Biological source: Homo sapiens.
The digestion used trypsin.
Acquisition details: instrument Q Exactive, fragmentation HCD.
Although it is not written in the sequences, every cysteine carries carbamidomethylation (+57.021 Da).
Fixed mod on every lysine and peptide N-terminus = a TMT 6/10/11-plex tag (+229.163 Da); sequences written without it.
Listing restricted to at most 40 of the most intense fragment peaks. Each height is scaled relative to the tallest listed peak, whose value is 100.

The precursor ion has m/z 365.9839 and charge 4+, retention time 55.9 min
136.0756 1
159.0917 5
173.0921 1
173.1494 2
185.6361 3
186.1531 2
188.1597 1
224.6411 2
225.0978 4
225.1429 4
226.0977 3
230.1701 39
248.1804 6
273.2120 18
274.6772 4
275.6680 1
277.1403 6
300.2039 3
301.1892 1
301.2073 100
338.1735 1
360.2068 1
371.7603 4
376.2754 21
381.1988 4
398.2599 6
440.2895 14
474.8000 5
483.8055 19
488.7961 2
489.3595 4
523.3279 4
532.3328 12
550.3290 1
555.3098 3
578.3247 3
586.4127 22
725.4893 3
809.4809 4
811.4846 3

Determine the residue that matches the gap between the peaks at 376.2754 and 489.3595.
For a gap of 113.0841, the match is leucine or isoleucine (L/I), with residue mass 113.0841.

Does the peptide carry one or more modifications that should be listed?
No, there is none to report.

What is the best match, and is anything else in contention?
APPSHRPLK 0.99

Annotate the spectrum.
int. SH at 225.0978, cleaved tag at 230.1701, a1 at 273.2120, b1 at 301.2073, b5^2+ at 360.2068, y4^2+ at 371.7603, y1 at 376.2754, int. SHR at 381.1988, b2 at 398.2599, y5^2+ at 440.2895, y6-H2O^2+ at 474.8000, y6^2+ at 483.8055, y2 at 489.3595, y7-H2O^2+ at 523.3279, y7^2+ at 532.3328, y3 at 586.4127, y4-NH3 at 725.4893

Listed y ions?
y1, y2, y3, y4, y5, y6 and y7.

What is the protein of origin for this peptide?
Paired immunoglobulin-like type 2 receptor alpha (PILRA, Q9UKJ1), residues 282 to 290.

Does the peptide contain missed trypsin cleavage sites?
Zero.

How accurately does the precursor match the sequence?
Theoretical m/z = 365.9830, thus error = +2.4 ppm.